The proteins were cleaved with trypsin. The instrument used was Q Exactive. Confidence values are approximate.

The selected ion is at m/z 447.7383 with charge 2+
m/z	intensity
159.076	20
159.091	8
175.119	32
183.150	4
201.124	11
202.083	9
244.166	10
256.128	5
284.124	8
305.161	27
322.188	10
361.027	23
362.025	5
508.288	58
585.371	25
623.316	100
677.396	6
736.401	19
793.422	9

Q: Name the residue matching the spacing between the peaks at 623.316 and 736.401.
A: gap=113.085; residue=leucine or isoleucine (L/I); residue mass=113.084

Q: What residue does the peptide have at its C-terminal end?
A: Arginine (R).

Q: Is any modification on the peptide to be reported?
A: No, there is none to report.

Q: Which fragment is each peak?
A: b2 159.076; y1 175.119; a3 244.166; y2-NH3 305.161; y2 322.188; y4 508.288; y5 623.316; y6 736.401; y7 793.422

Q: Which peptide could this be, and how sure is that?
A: {"TGIDSVFR": 0.99}

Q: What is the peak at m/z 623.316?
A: The identity of the m/z 623.316 peak is y5: the last 5 residues (DSVFR), charge 1+.

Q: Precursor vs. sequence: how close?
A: The m/z calculates to 447.7376, so the error is +1.5 ppm.